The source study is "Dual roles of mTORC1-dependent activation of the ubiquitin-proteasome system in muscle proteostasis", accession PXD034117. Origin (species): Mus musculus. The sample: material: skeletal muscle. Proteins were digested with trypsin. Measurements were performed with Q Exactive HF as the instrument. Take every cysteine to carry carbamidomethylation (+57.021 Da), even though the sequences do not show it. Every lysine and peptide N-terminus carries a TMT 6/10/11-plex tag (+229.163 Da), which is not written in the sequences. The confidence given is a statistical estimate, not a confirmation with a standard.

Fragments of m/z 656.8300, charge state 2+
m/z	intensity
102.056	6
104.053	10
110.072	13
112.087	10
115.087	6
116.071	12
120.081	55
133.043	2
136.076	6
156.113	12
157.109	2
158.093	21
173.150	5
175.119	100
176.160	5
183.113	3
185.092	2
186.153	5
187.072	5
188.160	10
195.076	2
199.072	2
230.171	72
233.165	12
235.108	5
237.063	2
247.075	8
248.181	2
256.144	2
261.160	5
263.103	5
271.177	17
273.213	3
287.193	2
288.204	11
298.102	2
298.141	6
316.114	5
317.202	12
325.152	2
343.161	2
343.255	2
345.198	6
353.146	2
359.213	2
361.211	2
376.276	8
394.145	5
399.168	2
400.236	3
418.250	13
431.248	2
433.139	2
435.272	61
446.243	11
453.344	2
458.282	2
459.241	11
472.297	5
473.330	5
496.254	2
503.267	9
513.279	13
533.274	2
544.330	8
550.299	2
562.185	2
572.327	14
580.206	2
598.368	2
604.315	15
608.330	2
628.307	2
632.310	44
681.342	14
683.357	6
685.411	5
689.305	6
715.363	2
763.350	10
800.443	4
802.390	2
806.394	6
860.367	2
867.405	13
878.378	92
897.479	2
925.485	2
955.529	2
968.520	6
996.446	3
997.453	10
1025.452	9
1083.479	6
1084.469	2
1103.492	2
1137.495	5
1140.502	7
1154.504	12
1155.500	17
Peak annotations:
175.119  y1+
288.204  y2+
435.272  y3+
550.299  y4+
681.342  y5+
867.405  y7+
996.446  y8+
317.202  b1+
446.243  b2+
503.267  b3+
632.310  b4+
763.350  b5+
878.378  b6+
1025.452  b7+
157.109  y1-H2O+
158.093  y1-NH3+
271.177  y2-NH3+
533.274  y4-NH3+
860.367  b6-H2O+
418.250  a2+
604.315  a4+
997.453  a7+
187.072  EG internal
233.165  FL-CO internal
235.108  DF-CO internal
247.075  MD internal
261.160  FL internal
263.103  DF internal
298.102  EGE-H2O internal
316.114  EGE internal
394.145  MDF internal
433.139  GEMD internal
102.056  imm. E
104.053  imm. M
112.087  imm. R-NH3
120.081  imm. F
230.171  intact tag
Plausible peptides: {"SEGEMDFLR": "99%"}
Chemical formula: C53[13C]4H90N13[15N]O19S; Monoisotopic mass: 1311.6332 Da; Explained intensity: 70%; Backbone bonds with an ion: 8 of 8; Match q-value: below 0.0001; From protein: Eukaryotic translation initiation factor 3 subunit L (Eif3l, Q8QZY1); Location: 208-216; Species: Mus musculus; Precursor neutral mass: 1311.645 Da; Stretches of unproven order: none